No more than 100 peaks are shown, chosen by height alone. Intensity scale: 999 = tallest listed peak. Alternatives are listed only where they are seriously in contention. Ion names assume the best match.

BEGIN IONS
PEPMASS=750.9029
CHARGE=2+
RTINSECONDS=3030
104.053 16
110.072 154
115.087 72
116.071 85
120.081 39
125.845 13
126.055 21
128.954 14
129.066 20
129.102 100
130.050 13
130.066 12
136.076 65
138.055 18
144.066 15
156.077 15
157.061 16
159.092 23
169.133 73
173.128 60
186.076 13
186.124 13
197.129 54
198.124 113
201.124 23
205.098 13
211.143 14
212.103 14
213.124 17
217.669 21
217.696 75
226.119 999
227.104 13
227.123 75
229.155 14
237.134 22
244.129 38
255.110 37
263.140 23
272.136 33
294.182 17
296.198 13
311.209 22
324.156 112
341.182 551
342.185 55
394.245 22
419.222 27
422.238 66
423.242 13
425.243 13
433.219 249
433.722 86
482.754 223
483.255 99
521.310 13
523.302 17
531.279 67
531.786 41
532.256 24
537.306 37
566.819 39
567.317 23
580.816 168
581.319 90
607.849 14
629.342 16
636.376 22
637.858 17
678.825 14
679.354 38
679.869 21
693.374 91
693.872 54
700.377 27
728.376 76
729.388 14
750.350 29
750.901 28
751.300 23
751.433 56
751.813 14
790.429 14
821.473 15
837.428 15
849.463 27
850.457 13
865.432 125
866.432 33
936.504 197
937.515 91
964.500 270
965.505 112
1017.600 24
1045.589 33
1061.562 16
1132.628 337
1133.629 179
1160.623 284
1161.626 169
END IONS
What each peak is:
110.07: immonium H
116.07: y1
136.08: immonium Y
169.13: internal PV-CO
197.13: internal PV
226.12: y2-H2O
227.10: y2-NH3
227.12: y2-H2O M+1
237.13: internal VH
244.13: y2
255.11: b2-NH3
272.14: b2
294.18: internal PVP
296.20: internal VPV
324.16: y3-NH3
341.18: y3
342.19: y3 M+1
422.24: y4-H2O
423.24: y4-H2O M+1
433.22: b7^2
433.72: b7^2 M+1
482.75: b8^2
483.26: b8^2 M+1
531.28: b9^2
531.79: b9^2 M+1
532.26: b4
537.31: y5
566.82: y10^2
567.32: y10^2 M+1
580.82: b10^2
581.32: b10^2 M+1
629.34: b11^2
636.38: y6
693.37: b12^2
693.87: b12^2 M+1
700.38: a6
728.38: b6
750.90: precursor^2
865.43: b7
866.43: b7 M+1
936.50: a8
937.52: a8 M+1
964.50: b8
965.51: b8 M+1
1061.56: b9
1132.63: y10
1133.63: y10 M+1
1160.62: b10
1161.63: b10 M+1
Sequences that fit:
1. DRPYPVHVPVPQP	99%
Mods: none
Monoisotopic mass: 1499.7885 Da
Bonds covered: 10 of 12
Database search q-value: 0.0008
Protein match: Uncharacterized protein (HERILL_LOCUS8358, A0A7R8URQ8)
Organism: Hermetia illucens
Observed mass: 1499.791 Da
Residues whose order the peaks leave open: D1-R2, P5-V6

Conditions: Material from Hermetia illucens was analysed. Experimental condition: material: whole larvae; time: fifth-instar larvae, 24 h after challenge; treatment: untreated control; extract: 8 M urea lysate, ultrafiltration filtrate (peptides). Peptides analyzed as is, no protease digest. These are HCD spectra acquired on Q Exactive HF-X.